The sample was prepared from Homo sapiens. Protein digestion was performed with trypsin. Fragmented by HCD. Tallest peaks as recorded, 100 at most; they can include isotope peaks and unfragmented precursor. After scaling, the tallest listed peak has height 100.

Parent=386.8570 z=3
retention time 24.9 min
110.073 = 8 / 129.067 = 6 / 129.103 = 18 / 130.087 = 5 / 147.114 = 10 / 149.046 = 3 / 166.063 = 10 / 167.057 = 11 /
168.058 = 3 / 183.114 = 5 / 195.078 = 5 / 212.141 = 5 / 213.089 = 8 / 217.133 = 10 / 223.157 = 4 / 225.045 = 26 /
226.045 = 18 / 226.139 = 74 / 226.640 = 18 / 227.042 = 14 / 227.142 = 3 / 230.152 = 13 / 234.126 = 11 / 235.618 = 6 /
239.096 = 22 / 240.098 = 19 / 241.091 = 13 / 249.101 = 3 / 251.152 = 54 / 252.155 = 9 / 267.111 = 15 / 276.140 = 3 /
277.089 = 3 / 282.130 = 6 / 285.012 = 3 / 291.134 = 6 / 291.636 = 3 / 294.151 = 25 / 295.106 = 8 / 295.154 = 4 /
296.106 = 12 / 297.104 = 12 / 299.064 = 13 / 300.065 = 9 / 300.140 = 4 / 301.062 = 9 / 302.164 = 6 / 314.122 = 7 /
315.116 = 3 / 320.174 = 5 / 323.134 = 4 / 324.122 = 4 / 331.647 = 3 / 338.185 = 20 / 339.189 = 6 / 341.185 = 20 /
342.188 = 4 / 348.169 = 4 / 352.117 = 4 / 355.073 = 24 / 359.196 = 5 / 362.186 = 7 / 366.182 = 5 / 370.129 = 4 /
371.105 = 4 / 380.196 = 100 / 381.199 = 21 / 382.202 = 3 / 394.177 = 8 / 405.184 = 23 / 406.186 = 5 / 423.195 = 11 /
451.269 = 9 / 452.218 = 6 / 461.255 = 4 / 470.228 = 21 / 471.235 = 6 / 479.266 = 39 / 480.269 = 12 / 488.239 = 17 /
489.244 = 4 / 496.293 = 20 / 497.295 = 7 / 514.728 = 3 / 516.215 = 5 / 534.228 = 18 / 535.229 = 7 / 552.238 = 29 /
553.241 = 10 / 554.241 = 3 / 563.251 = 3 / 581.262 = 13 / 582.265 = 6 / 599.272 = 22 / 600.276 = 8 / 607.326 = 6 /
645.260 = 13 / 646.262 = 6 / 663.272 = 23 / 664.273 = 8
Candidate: IHEVQEEM[+15.9949]K
Confidence in the match: secure, 99%
Calculated mass: 1157.5387 Da | Intensity explained: 45% | Precursor neutral mass: 1157.549 Da | Order not fixed by the main ion series: I1-H2
Fragment annotation: 380.196 [b3], 251.152 [b2], 479.266 [b4], 552.238 [y4], 294.151 [y2], 405.184 [y3-H2O], 663.272 [y5-NH3], 381.199 [b3 isotope], 534.228 [y4-H2O], 129.103 [y1-H2O], 488.239 [y4-CH4SO], 230.152 [y2-CH4SO], 480.269 [b4 isotope], 423.195 [y3], 147.114 [y1], 553.241 [y4 isotope], 451.269 [a4], 252.155 [b2 isotope], 664.273 [y5-NH3 isotope], 110.073 [imm H], 535.229 [y4-H2O isotope], 362.186 [b3-H2O], 607.326 [b5], 130.087 [y1-NH3], 366.182 [int. HEV], 406.186 [y3-H2O isotope], 359.196 [y3-CH4SO], 489.244 [y4-CH4SO isotope], 348.169 [int. HEV-H2O], 295.154 [y2 isotope], 461.255 [b4-H2O], 223.157 [a2], 331.647 [y5-H2O^2], 554.241 [y4 2nd isotope], 276.140 [y2-H2O], 382.202 [b3 2nd isotope], 514.728 [y8-NH3^2]